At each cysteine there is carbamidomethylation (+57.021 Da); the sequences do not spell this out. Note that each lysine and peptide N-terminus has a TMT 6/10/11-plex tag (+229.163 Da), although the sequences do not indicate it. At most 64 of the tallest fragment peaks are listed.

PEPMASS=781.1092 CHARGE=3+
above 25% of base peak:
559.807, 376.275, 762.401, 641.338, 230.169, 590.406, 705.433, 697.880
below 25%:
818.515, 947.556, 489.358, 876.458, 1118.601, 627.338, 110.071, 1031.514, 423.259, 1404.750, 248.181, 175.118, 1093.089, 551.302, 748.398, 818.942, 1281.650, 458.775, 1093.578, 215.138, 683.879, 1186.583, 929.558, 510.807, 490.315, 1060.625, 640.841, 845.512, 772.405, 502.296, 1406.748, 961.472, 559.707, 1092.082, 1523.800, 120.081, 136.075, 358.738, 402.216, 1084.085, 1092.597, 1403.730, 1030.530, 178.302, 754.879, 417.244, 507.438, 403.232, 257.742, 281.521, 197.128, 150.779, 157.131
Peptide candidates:
* KEEASDYLELDTIK	99%
PTMs: only the fixed ones; Formula: C96[13C]12H176N19[15N]3O34; Monoisotopic mass: 2340.3033 Da; Backbone bonds with an ion: 12 of 13; Peptide ends: one end was not made by the enzyme; Order not shown by the fragments: K1-E2
Annotated peaks:
  136.075 immonium Y
  197.128 TI-H2O internal
  215.138 TI internal
  230.169 cleaved tag
  358.738 b2++
  376.275 y1+
  423.259 b3++
  458.775 b4++
  489.358 y2+
  502.296 b5++
  559.807 b6++
  590.406 y3+
  641.338 b7++
  697.880 b8++
  705.433 y4+
  762.401 b9++
  818.515 y5+
  818.942 b10++
  845.512 b3+
  876.458 b11++
  947.556 y6+
  1118.601 b6+
  1523.800 b9+

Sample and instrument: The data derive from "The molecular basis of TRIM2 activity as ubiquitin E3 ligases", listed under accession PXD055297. The study's record names Homo sapiens and Mus musculus. Proteolytic enzyme: trypsin. The data were collected using HCD fragmentation.